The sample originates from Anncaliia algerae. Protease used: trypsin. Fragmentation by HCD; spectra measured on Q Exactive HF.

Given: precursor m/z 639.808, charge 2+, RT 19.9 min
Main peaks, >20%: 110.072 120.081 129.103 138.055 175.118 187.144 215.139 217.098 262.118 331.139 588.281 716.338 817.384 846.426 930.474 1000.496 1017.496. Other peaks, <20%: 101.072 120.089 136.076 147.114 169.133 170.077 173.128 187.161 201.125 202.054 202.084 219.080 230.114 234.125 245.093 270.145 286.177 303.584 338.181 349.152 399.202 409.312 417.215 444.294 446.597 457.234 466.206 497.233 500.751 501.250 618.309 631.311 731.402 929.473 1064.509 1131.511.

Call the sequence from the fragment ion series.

From precursor m/z 639.808 and charge 2+, the neutral mass comes to 1277.601 Da.

Reading from the C-terminal end, the y series starts at water plus a proton (19.018):
y1 175.118: +156.100 = R
y2 338.181: +163.063 = Y
y3 501.250: +163.069 = Y
y4 588.281: +87.031 = S
y5 716.338: +128.057 = Q
y6 817.384: +101.046 = T
y7 930.474: +113.090 = L/I
y8 1017.496: +87.022 = S
Final y -> MH+: 261.11 = a mass that would fit F + N

b series, read from the N-terminus, starting from a proton (1.007):
b2 262.118: +261.111 = a mass that would fit F + N
b3 349.152: +87.034 = S

Together the steps give [261.111]SLTQSYYR, with each open stretch written as its mass. L is written for L/I.

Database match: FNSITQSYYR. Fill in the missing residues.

FN weighs 261.111, for the gap of 261.111.
Its calculated mass is 1277.604 Da, and the precursor gives 1277.601.

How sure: almost certain
Explained peaks: immonium Q = 101.072, immonium F = 120.081, immonium Y = 136.076, internal-SI-CO = 173.128, y1 = 175.118, internal-IT-CO = 187.144, internal-SI = 201.125, internal-NS = 202.084, internal-IT = 215.139, internal-TQ = 230.114, a2 = 234.125, b2-NH3 = 245.093, b2 = 262.118, b3-H2O = 331.139, y2 = 338.181, b3 = 349.152, y3 = 501.250, y4 = 588.281, y5 = 716.338, y6 = 817.384, y7 = 930.474, y8 = 1017.496